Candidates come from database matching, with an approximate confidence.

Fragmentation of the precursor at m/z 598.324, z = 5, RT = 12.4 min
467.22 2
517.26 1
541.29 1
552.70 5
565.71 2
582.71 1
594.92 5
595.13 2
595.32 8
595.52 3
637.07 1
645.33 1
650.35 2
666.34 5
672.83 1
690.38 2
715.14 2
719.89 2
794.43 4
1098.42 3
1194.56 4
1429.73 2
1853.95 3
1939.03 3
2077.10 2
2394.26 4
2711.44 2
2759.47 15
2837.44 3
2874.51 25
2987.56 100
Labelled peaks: 467.22: y3 | 595.32: y4 | 666.34: y5 | 794.43: y6 | 2759.47: y22 | 552.70: y22^5 | 2874.51: y23 | 594.92: parent-NH3^5 | 2987.56: parent
First choice: LDGPKELSRREREEIEKQKAKERY (prob. 90%)
Modifications: none
Calculated mass: 2986.5948 Da
Explained intensity: 78%
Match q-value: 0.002
Measured neutral mass: 2986.584 Da
Order not fixed by the main ion series: G3-Q18, E22-Y24

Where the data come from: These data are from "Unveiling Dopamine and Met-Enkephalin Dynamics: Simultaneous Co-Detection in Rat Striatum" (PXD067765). The sample was prepared from Rattus norvegicus. Fast-scan cyclic voltammetry at carbon microelectrodes was used to co-detect dopamine and met-enkephalin release in rat striatal slices under electrical stimulation of varying parameters. Peptides released from slices were captured on C18 microbeads and analysed by mass spectrometry to validate the enkephalin signals. Recorded for this sample: material: striatal slice releasate; extract: C18 microbead capture. The workflow contained no protease digestion step. For these measurements the instrument was timsTOF Pro 2.